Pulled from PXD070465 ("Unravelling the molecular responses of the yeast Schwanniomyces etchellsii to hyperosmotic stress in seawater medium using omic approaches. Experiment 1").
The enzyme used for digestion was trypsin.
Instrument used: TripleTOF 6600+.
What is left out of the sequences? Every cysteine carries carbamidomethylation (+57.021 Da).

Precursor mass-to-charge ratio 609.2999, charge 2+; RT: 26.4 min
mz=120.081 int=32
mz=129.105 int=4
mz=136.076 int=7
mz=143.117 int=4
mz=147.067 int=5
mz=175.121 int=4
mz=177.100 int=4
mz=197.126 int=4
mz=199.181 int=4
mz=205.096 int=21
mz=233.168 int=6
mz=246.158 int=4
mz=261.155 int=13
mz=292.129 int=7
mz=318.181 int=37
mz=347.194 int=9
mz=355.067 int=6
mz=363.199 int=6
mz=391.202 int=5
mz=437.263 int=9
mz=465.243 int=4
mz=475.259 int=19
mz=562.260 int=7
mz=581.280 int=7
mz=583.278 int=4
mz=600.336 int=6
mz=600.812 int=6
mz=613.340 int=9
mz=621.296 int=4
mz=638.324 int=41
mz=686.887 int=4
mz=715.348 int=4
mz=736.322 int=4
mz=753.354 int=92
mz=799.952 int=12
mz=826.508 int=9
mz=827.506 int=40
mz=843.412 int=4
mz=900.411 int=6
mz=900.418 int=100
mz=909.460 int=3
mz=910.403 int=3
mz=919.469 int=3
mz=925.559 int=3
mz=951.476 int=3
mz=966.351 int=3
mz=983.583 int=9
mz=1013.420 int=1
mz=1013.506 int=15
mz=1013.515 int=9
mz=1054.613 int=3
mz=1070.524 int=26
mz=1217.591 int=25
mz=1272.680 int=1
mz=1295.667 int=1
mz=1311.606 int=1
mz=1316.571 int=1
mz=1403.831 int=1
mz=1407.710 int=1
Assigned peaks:
175.121 → y1
246.158 → y2
475.259 → y4
638.324 → y5
753.354 → y6
900.418 → y7
1013.506 → y8
1070.524 → y9
205.096 → b2
318.181 → b3
465.243 → b4
621.296 → y5-NH3
736.322 → y6-NH3
562.260 → b5-H2O
177.100 → a2
1217.591 → precursor
292.129 → YQ internal
120.081 → Imm-F
136.076 → Imm-Y
Candidate: FGLFDYQTAR
Est. probability: 0.99
Modifications: none; Elemental formula: C57H80N14O16; Mass error: -2.0 ppm; Intensity explained: 66%; Bond coverage: 8 of 9; Observed mass: 1216.585 Da